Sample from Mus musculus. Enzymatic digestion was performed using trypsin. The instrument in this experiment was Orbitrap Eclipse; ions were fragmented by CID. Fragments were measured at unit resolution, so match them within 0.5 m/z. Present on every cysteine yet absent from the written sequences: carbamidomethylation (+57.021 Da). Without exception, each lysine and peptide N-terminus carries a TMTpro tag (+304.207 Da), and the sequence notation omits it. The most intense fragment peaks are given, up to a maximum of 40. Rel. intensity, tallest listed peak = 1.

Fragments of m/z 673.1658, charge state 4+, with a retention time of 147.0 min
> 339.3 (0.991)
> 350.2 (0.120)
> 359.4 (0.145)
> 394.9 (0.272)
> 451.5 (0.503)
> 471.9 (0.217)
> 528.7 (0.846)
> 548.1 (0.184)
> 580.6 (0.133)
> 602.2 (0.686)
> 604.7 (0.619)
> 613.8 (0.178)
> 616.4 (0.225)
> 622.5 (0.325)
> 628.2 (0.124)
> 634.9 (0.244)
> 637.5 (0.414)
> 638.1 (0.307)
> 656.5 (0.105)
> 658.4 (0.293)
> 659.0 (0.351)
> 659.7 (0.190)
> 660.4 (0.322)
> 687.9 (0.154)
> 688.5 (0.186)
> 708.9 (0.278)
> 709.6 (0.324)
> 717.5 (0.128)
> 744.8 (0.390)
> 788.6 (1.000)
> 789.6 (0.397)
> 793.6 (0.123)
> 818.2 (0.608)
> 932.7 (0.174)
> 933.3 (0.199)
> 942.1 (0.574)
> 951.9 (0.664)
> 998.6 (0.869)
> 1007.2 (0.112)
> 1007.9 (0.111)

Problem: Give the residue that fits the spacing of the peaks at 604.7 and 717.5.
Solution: Delta = 112.8; match: leucine or isoleucine (L/I) (residue mass 113.1).

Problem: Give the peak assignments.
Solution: 339.3 y3++, 451.5 y1, 580.6 y2, 604.7 b3, 637.5 b10++, 658.4 y9++, 687.9 b11++, 708.9 y10++, 717.5 b4, 744.8 y11++, 788.6 b5, 789.6 b5 isotope, 818.2 y12++, 951.9 y15++, 1007.2 b17++

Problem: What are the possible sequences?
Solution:
#1 VVTIAPGLFATPLLTTLPEK, secure

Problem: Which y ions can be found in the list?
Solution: y1, y2, y3, y9, y10, y11, y12 and y15.